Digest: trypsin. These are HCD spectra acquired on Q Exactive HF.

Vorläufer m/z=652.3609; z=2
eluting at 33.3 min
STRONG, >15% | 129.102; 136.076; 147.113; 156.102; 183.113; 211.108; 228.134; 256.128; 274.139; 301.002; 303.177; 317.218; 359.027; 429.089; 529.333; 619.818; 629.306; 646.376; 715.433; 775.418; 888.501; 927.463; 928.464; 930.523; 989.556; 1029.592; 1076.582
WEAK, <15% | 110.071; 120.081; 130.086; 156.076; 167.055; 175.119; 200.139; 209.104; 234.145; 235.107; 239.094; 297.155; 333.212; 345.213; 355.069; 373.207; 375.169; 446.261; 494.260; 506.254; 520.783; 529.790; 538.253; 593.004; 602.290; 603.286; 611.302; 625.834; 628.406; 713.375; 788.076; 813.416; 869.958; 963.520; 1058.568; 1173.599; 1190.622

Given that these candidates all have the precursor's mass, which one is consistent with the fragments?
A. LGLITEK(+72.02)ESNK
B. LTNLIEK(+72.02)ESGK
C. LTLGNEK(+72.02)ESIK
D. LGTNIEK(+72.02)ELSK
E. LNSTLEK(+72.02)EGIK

E, which is LNSTLEK(+72.02)EGIK.

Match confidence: 90%
Annotation: y1-H2O+ at 129.102; y1-NH3+ at 130.086; y1+ at 147.113; a2+ at 200.139; b2-NH3+ at 211.108; b2+ at 228.134; b3-H2O+ at 297.155; y3+ at 317.218; y4+ at 446.261; y9-H2O++ at 529.790; y5+ at 646.376; y6+ at 775.418; y7+ at 888.501; y8+ at 989.556; y9-H2O+ at 1058.568; y9+ at 1076.582; y10-NH3+ at 1173.599; y10+ at 1190.622